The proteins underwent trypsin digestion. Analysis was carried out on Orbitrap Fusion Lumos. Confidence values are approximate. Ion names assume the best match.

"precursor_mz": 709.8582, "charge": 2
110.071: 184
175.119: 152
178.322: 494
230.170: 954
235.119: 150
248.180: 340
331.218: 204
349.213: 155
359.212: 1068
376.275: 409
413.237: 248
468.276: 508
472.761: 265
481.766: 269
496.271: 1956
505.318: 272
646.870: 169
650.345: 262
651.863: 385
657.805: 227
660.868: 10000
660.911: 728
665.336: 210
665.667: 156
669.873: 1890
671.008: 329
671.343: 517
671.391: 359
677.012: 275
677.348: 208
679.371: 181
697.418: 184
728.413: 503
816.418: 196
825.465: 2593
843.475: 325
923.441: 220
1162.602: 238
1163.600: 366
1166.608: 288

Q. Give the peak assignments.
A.
imm. H: 110.071
intact tag: 230.170
int. HP: 235.119
a1: 331.218
b1: 359.212
y1: 376.275
y6-H3PO4^2: 413.237
a2: 468.276
y7-H3PO4^2: 481.766
b2: 496.271
y2: 505.318
b4: 650.345
p-H3PO4^2: 660.868
y4-H3PO4: 671.391
y5-H3PO4: 728.413
b6-H3PO4: 816.418
y6-H3PO4: 825.465
y6: 923.441

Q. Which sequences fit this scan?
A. [+229.1629]-EHPGPS[+79.9663]EK[+229.1629]
Posterior probability: 99%

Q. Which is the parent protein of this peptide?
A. Triadin (Trdn, E9Q9K5), residues 407 to 414.